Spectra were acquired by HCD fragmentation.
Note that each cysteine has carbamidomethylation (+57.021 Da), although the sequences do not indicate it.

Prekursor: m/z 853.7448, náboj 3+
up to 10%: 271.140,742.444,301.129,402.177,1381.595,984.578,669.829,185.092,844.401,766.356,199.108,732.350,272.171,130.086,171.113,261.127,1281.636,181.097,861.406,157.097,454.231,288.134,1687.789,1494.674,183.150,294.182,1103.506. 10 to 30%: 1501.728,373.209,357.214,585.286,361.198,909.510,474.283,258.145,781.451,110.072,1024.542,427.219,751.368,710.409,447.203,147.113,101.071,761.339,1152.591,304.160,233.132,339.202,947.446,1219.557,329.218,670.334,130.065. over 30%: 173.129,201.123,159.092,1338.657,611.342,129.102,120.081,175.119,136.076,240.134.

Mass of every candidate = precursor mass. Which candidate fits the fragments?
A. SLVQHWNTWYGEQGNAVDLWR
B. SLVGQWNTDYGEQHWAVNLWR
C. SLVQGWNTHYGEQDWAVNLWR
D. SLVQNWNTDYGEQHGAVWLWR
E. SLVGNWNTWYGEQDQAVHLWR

Pick E, SLVGNWNTWYGEQDQAVHLWR. The b and y ion matches total 4 for A, 7 for B, 4 for C, 11 for D and 18 for E.

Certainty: strong, 95%
Fragment annotation:
ion	m/z
immonium Q	101.071
immonium H	110.072
VG-CO internal	129.102
immonium Y	136.076
VG internal	157.097
immonium W	159.092
AV internal	171.113
a2	173.129
y1	175.119
b2	201.123
VGN internal	271.140
TW internal	288.134
NW internal	301.129
a4	329.218
b4-H2O	339.202
b4	357.214
y2	361.198
WNT internal	402.177
b5-NH3	454.231
y3	474.283
y4	611.342
y11^2	669.829
y11^2 M+1	670.334
y5	710.409
y12^2	751.368
y6	781.451
y13^2	844.401
y7	909.510
y8	1024.542
y9	1152.591
y10	1281.636
y11	1338.657
y12	1501.728
y13	1687.789